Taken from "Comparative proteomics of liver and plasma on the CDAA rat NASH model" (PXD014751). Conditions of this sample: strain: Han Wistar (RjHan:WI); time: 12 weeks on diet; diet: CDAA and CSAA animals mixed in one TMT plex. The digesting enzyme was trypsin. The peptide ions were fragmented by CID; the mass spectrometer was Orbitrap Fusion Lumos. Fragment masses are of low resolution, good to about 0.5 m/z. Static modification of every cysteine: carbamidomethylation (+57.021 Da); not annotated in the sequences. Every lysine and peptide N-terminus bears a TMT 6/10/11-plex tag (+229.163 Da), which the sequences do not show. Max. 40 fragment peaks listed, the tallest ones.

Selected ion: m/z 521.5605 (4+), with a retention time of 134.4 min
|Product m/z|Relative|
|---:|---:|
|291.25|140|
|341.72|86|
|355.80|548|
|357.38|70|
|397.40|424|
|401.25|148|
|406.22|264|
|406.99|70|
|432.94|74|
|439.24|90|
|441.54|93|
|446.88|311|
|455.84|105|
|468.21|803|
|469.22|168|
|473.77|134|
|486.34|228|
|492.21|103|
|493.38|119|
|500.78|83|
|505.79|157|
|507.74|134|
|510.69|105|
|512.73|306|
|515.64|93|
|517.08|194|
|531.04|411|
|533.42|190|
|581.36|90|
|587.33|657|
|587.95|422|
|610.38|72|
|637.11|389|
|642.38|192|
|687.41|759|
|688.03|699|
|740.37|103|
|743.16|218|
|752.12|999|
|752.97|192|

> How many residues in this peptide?
Residues: 14.

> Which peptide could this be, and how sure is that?
THIETVINALKTER
Reliability: high
Alternative assignments: none close

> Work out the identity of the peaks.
{"y11^2": 752.12, "b2": 468.21, "y10^2": 687.41, "y8^2": 587.33, "b4^2": 355.80, "y7^2": 531.04, "y9^2": 637.11, "b7^2": 512.73, "b5^2": 406.22, "p-18^4": 517.08, "b2 13C": 469.22, "b3^2": 291.25, "y6^2": 473.77, "b6^2": 455.84, "b3": 581.36}